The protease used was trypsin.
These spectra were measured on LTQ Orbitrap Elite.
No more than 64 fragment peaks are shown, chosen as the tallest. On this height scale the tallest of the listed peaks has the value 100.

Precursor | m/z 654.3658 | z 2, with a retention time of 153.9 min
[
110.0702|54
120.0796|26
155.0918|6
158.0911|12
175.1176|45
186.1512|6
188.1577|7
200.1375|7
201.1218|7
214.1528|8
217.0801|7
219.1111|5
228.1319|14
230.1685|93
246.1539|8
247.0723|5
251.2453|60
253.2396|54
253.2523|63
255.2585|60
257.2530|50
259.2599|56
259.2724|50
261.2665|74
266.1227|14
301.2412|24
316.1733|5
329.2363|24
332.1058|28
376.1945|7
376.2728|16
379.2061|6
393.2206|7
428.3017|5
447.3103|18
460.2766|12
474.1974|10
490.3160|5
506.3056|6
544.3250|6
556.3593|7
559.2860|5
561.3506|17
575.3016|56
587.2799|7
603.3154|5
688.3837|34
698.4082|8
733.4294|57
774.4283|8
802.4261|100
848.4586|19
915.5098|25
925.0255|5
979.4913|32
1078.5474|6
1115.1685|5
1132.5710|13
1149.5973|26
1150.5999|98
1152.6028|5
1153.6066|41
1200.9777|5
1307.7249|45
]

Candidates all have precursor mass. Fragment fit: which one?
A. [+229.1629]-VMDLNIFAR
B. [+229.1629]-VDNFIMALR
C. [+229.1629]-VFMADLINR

Option A. b and y ions matched to peaks: 13 for A, 3 for B and 3 for C.

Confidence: 99%
Matched peaks: y1 175.12 | y2 246.15 | y3 393.22 | y4 506.31 | y6 733.43 | y7 848.46 | y8 979.49 | b1 329.24 | b2 460.28 | b3 575.30 | b4 688.38 | b5 802.43 | b6 915.51 | y1-NH3 158.09 | y3-NH3 376.19 | y5-NH3 603.32 | a1 301.24 | a5 774.43 | p 1307.72 | int(MDLN) 474.20 | Imm-F 120.08 | cleaved tag 230.17